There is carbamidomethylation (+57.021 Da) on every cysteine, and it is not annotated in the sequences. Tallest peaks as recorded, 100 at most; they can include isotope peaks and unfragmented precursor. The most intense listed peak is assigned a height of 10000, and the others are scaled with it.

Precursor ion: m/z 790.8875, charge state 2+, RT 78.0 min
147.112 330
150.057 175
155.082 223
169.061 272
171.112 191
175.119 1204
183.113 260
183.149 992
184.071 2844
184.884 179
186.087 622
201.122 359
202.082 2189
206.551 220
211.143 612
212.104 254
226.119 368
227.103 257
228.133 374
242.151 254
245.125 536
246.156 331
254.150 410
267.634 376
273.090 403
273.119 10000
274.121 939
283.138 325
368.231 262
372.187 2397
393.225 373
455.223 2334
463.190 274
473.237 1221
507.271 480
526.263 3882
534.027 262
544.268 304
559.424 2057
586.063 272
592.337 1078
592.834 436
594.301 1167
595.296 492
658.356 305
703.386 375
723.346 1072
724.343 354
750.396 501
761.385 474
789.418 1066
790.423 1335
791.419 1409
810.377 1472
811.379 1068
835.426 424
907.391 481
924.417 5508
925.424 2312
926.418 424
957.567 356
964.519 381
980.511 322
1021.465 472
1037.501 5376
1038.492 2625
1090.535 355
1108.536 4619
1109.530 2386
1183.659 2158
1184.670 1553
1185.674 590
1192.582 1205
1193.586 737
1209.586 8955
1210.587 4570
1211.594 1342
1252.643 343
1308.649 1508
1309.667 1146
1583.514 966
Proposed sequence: [Carbamyl]-SAAVTALNSESNFAR
Conf.: 0.99
From protein: Citrate synthase, mitochondrial (CS, O75390)
Protein positions: 169-183
Protein's organism: Homo sapiens
Order not fixed by the main ion series: S1-A2
Fragment assignments:
* 273.119 = b3+
* 1209.586 = y11+
* 924.417 = y8+
* 1037.501 = y9+
* 1108.536 = y10+
* 1210.587 = y11+ isotope
* 526.263 = b6-H2O+
* 184.071 = b2-H2O+
* 372.187 = b4+
* 1109.530 = y10+ isotope
* 455.223 = b5-H2O+
* 925.424 = y8+ isotope
* 202.082 = b2+
* 1308.649 = y12+
* 810.377 = y7+
* 1211.594 = y11+ 2nd isotope
* 473.237 = b5+
* 175.119 = y1+
* 594.301 = y5+
* 723.346 = y6+
* 811.379 = y7+ isotope
* 274.121 = b3+ isotope
* 245.125 = a3+
* 907.391 = y8-NH3+
* 507.271 = y4+
* 228.133 = int LN
* 393.225 = y3+
* 201.122 = int VT
* 1090.535 = y10-H2O+
* 246.156 = y2+
* 544.268 = b6+
* 183.113 = int VT-H2O
* 242.151 = int AAV
* 171.112 = int AV

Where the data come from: The sample was taken from Homo sapiens. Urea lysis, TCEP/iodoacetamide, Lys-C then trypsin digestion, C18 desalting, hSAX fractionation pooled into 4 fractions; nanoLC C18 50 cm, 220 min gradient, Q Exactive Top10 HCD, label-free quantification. Recorded for this sample: strain: NB4; material: cells; medium: RPMI-1640; method: label-free nanoLC-MS/MS, Q Exactive, Top10 HCD. Peptide fragmentation: HCD.